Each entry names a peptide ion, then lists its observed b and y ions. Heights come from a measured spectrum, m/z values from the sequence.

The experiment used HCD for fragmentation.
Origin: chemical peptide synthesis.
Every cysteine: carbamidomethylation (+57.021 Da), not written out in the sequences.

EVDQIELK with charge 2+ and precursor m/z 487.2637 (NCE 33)
147.11   79.2 (y1),
229.12   19.4 (b2),
260.20   80.0 (y2),
389.24   49.9 (y3),
502.32   64.3 (y4),
630.38   25.5 (y5),
745.41   100.0 (y6),
844.48   9.9 (y7)

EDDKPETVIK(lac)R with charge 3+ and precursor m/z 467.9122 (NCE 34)
175.12   31.2 (y1),
244.66   6.4 (y3++),
245.08   0.8 (b2),
294.20   0.8 (y4++),
375.24   45.3 (y2),
457.77   2.0 (y7++),
488.20   1.0 (b4),
488.32   100.0 (y3),
587.39   26.8 (y4),
688.44   14.4 (y5),
815.34   1.1 (b7),
817.48   4.3 (y6),
914.41   0.7 (b8),
914.53   16.7 (y7)

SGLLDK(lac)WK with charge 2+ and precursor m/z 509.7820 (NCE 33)
145.06   13.5 (b2),
147.11   25.6 (y1),
258.14   36.3 (b3),
333.19   35.6 (y2),
381.21   5.0 (y5++),
533.31   34.3 (y3),
648.34   78.3 (y4),
761.42   100.0 (y5),
874.50   11.3 (y6),
931.52   10.4 (y7)

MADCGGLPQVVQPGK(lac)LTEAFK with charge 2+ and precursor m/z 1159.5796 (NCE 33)
147.11   15.6 (y1),
294.18   6.9 (y2),
318.11   8.6 (b3),
365.22   8.0 (y3),
494.26   13.0 (y4),
595.31   12.9 (y5),
708.39   11.0 (y6),
965.53   9.8 (y8),
1062.58   100.0 (y9),
1190.64   15.6 (y10),
1289.71   28.4 (y11),
1388.78   12.8 (y12),
1613.89   45.1 (y14)

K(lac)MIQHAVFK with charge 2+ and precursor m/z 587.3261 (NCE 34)
147.11   46.9 (y1),
294.18   60.5 (y2),
332.16   19.1 (b2),
355.69   6.6 (b5++),
391.20   100.0 (b6++),
393.25   7.5 (y3),
445.25   15.3 (b3),
464.29   7.7 (y4),
601.35   10.9 (y5),
710.37   8.4 (b5),
729.40   9.6 (y6),
781.40   23.3 (b6),
842.49   25.9 (y7),
880.47   16.0 (b7),
1027.54   5.4 (b8)

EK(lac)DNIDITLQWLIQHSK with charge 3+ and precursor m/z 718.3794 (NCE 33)
147.11   26.3 (y1),
234.14   23.6 (y2),
330.17   35.1 (b2),
371.20   74.3 (y3),
445.19   9.5 (b3),
499.26   56.2 (y4),
520.29   10.9 (y8++),
559.24   9.1 (b4),
576.83   5.1 (y9++),
612.35   76.7 (y5),
627.35   8.9 (y10++),
672.32   25.9 (b5),
725.43   76.2 (y6),
741.41   9.8 (y12++),
787.35   29.4 (b6),
854.97   5.3 (y14++),
900.43   11.8 (b7),
911.51   100.0 (y7),
1039.57   37.1 (y8),
1152.65   35.4 (y9),
1253.70   43.4 (y10),
1366.78   6.8 (y11),
1481.81   14.6 (y12)

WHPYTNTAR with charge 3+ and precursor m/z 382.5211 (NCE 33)
175.12   91.3 (y1),
246.16   49.9 (y2),
324.15   100.0 (b2),
347.20   50.4 (y3),
421.20   13.4 (b3),
461.25   44.8 (y4),
562.29   12.3 (y5),
584.26   8.1 (b4),
725.36   3.4 (y6)

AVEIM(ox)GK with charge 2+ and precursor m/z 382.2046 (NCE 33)
147.11   100.0 (y1),
171.11   15.5 (b2),
204.13   11.4 (y2),
351.17   13.0 (y3)